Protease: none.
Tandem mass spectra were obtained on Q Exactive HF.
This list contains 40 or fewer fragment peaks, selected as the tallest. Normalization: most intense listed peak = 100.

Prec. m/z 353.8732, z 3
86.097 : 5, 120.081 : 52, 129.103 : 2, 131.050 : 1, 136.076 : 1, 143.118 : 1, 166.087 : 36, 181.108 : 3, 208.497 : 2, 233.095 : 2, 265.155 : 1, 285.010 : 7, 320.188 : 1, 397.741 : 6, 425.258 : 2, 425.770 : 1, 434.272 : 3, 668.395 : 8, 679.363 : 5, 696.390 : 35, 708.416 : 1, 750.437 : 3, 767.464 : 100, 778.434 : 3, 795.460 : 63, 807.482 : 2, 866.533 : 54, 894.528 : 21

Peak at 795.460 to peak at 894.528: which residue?
They sit 99.068 apart, and that matches valine (V) (residue mass 99.068).

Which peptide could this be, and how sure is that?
{"RPRTQGVVF": 0.99}

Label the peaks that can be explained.
166.087 -> y1 | 265.155 -> y2 | 320.188 -> b5^2 | 696.390 -> b6 | 795.460 -> b7 | 894.528 -> b8 | 679.363 -> b6-17 | 778.434 -> b7-17 | 668.395 -> a6 | 767.464 -> a7 | 866.533 -> a8 | 120.081 -> imm(F)

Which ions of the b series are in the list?
b5, b6, b7 and b8.